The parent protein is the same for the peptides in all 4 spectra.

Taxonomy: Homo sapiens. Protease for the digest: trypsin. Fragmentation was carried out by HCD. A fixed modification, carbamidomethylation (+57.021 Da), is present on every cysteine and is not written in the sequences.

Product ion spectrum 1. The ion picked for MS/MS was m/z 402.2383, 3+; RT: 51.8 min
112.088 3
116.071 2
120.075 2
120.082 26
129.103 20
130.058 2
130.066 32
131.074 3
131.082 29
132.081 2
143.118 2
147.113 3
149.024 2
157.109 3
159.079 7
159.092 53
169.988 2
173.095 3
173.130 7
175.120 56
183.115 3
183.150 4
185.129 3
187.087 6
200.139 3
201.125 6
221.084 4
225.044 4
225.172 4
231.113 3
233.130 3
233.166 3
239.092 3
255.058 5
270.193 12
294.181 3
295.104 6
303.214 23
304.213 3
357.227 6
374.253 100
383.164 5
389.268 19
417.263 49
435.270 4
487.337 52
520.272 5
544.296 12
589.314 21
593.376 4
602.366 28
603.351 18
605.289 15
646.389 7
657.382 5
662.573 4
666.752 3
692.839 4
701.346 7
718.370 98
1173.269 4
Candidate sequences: {"RLFWDIAKR": "99%"}
Interpreted peaks: 175.120: y1 +R | 303.214: y2 +K | 374.253: y3 +A | 487.337: y4 +I | 602.366: y5 +D | 270.193: b2 +RL | 417.263: b3 +F | 718.370: b5 +WD | 157.109: y1-18 | 357.227: y3-17 | 701.346: b5-17 | 389.268: a3 | 185.129: IA internal | 200.139: AK internal | 112.088: imm R-17 | 120.082: imm F | 159.092: imm W

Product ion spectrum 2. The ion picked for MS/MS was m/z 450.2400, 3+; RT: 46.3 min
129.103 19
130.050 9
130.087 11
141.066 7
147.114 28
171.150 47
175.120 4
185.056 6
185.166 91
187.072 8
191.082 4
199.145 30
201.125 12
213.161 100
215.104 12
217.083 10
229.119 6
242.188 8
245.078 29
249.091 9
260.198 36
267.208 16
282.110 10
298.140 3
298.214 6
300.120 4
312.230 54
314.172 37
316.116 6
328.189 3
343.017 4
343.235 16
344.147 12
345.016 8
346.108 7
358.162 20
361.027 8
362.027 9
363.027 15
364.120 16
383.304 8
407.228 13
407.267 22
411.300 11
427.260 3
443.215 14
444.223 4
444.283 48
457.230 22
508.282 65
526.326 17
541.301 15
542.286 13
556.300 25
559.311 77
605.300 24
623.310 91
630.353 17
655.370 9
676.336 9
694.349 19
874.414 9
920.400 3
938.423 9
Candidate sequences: {"IVVVDEADTM[Oxidation]LK": "99%"}
Interpreted peaks: 147.114: y1 +K | 260.198: y2 +L | 508.282: y4 +TM[Oxidation] | 623.310: y5 +D | 694.349: y6 +A | 938.423: y8 +DE | 213.161: b2 +IV | 312.230: b3 +V | 411.300: b4 +V | 526.326: b5 +D | 655.370: b6 +E | 129.103: y1-18 | 130.087: y1-17 | 242.188: y2-18 | 343.235: y3-64 | 444.283: y4-64 | 559.311: y5-64 | 605.300: y5-18 | 630.353: y6-64 | 676.336: y6-18 | 920.400: y8-18 | 185.166: a2 | 383.304: a4 | 171.150: VV-28 internal | 187.072: AD internal | 199.145: VV internal | 215.104: VD internal | 217.083: DT internal | 245.078: DE internal | 249.091: TM[Oxidation] internal | 298.214: VVV internal | 314.172: VVD internal | 316.116: DEA internal | 344.147: VDE internal | 346.108: DTM[Oxidation]-18 internal | 364.120: DTM[Oxidation] internal | 443.215: VVDE internal

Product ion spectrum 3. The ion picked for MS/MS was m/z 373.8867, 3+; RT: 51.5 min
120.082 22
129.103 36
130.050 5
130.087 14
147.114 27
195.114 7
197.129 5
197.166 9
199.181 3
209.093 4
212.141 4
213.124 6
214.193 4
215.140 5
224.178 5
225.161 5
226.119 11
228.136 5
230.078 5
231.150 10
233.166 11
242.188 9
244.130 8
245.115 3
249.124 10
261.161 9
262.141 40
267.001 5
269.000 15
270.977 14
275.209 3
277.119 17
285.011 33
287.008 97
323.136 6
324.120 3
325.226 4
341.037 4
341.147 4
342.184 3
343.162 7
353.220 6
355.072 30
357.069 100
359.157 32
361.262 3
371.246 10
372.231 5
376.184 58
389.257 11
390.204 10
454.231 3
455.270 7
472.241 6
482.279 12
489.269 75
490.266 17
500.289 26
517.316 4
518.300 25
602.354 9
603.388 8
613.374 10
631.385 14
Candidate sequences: {"KLFEILNDK": "99%"}
Interpreted peaks: 147.114: y1 +K | 262.141: y2 +D | 376.184: y3 +N | 489.269: y4 +L | 602.354: y5 +I | 242.188: b2 +KL | 389.257: b3 +F | 518.300: b4 +E | 631.385: b5 +I | 129.103: y1-18 | 130.087: y1-17 | 244.130: y2-18 | 245.115: y2-17 | 359.157: y3-17 | 472.241: y4-17 | 224.178: b2-18 | 225.161: b2-17 | 371.246: b3-18 | 372.231: b3-17 | 500.289: b4-18 | 613.374: b5-18 | 214.193: a2 | 361.262: a3 | 603.388: a5 | 228.136: LN internal | 230.078: ND internal | 233.166: LF-28 internal | 249.124: FE-28 internal | 261.161: LF internal | 277.119: FE internal | 343.162: LND internal | 390.204: LFE internal | 120.082: imm F

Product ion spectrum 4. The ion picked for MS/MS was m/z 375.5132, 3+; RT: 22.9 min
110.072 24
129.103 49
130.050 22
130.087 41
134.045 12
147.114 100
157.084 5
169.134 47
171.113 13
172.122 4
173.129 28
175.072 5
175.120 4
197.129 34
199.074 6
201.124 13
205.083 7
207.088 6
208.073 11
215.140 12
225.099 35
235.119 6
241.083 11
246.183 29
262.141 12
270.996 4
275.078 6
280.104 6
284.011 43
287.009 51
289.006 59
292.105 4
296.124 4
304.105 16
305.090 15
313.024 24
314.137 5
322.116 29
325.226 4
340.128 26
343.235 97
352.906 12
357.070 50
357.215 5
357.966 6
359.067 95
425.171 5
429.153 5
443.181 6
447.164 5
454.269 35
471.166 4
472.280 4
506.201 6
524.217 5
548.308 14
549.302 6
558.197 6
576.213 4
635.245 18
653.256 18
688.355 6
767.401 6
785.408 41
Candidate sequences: {"DSHPSEEPVK": "99%"}
Interpreted peaks: 147.114: y1 +K | 246.183: y2 +V | 343.235: y3 +P | 172.122: y3^2 | 472.280: y4 +E | 688.355: y6 +SE | 785.408: y7 +P | 340.128: b3 +DSH | 524.217: b5 +PS | 653.256: b6 +E | 129.103: y1-18 | 130.087: y1-17 | 325.226: y3-18 | 454.269: y4-18 | 767.401: y7-18 | 322.116: b3-18 | 506.201: b5-18 | 635.245: b6-18 | 175.072: a2 | 296.124: PSE-18 internal | 314.137: PSE internal | 443.181: PSEE internal | 110.072: imm H

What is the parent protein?
Probable ATP-dependent RNA helicase DDX59 (DDX59, Q5T1V6).

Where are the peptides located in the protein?
DSHPSEEPVK (83-92), IVVVDEADTMLK (349-360), KLFEILNDK (432-440), RLFWDIAKR (555-563).

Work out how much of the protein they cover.
6% (40 of 619 residues).